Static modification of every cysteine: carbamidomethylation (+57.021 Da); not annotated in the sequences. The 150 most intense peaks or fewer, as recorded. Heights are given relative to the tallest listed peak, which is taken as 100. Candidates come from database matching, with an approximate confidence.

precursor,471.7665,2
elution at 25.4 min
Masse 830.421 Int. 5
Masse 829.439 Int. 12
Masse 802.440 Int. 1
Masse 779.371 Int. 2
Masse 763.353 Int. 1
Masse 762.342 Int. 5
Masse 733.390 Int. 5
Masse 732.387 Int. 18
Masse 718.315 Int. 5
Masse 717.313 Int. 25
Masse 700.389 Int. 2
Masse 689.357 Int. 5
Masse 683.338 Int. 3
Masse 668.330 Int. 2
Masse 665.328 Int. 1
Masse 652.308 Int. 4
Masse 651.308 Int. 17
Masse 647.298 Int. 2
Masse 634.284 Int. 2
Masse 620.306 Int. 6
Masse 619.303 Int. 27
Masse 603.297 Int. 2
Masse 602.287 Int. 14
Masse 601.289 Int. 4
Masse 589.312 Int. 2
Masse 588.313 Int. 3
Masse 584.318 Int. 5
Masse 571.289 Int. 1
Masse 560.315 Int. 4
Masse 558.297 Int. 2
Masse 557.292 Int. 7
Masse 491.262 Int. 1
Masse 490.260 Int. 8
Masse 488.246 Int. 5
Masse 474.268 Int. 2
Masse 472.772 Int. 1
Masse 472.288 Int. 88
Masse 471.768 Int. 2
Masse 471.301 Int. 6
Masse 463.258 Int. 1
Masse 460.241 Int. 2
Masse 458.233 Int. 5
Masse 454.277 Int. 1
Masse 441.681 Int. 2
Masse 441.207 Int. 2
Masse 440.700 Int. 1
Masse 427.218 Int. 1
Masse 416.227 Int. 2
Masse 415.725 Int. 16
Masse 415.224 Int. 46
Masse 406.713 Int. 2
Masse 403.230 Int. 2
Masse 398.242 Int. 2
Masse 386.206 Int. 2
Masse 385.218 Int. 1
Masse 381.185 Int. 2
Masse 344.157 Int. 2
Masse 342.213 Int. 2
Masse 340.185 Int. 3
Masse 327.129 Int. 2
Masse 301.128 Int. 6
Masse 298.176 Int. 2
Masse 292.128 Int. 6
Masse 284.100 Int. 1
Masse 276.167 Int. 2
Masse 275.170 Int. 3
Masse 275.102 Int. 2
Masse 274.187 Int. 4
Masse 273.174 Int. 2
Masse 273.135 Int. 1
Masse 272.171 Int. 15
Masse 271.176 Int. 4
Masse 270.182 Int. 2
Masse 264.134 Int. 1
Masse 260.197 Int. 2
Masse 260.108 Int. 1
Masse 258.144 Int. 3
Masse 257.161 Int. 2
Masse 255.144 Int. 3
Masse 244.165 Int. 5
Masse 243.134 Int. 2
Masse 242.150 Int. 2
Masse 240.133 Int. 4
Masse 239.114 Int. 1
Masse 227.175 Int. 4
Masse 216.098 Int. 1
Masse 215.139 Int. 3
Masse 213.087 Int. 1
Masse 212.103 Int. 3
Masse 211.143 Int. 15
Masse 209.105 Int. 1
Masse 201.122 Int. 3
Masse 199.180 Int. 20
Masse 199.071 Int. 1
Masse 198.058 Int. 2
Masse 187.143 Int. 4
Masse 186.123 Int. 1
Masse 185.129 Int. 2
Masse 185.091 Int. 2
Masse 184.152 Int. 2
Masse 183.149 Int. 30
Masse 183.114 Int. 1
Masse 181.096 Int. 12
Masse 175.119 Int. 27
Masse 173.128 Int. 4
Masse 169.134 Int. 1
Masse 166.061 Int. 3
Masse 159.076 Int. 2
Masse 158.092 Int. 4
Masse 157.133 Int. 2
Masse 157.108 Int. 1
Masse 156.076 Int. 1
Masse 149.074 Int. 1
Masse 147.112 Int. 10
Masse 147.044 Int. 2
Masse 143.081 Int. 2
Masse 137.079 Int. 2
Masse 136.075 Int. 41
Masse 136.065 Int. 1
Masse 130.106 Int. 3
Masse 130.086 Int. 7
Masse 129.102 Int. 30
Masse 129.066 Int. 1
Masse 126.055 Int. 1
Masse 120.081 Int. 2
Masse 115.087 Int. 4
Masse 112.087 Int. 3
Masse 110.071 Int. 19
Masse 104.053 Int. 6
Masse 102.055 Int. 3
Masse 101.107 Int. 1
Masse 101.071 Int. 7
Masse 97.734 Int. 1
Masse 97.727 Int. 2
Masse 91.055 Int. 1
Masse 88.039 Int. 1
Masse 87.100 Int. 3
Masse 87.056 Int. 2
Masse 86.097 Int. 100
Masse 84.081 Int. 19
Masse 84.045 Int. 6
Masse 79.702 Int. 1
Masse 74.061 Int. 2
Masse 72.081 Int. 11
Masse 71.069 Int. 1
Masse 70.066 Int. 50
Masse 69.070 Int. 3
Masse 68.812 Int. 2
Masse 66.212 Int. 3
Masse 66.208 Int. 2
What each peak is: y1 +K (147.112), y2 +Q (275.170), y3 +Q (403.230), y4 +S (490.260), y5 +E (619.303), y6 +I (732.387), y7 +P (829.439), y7^2 (415.224), b2 +IP (211.143), y1-18 (129.102), y1-17 (130.086), y2-18 (257.161), y2-17 (258.144), y3-18 (385.218), y3-17 (386.206), y5-18 (601.289), y7-17^2 (406.713), a2 (183.149), precursor^2 (471.768), int IE-28 (215.139), int SQ (216.098), int IE (243.134), int PIE (340.185), int SQQ (344.157), int PIES (427.218), int PIESQQ (683.338), imm P (70.066), imm E-18 (84.045), imm K-17 (84.081), imm L/I (86.097), imm Q (101.071), imm K (101.107), imm E (102.055), imm P iso1 (71.069), imm L/I iso1 (87.100), y1-18 iso1 (130.106), a2 iso1 (184.152), y7^2 iso1 (415.725), y7^2 iso2 (416.227), y4 iso1 (491.262), y5 iso1 (620.306), y6 iso1 (733.390)
Possible sequences:
#1 IPIESQQK (99%)
Elemental formula: C41H71N11O14
Theoretical neutral mass: 941.5182 Da
Mass error: +0.3 ppm
Bonds covered: 7 of 7
Source protein: APC membrane recruitment protein 2 (Amer2, Q8CCJ4)
Residues: 497-504
Neutral mass: 941.518 Da

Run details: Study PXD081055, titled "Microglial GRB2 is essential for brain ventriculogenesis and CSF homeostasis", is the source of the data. The sample was taken from Mus musculus. The protein sample was treated with trypsin for digestion. These are HCD spectra acquired on Q Exactive Plus.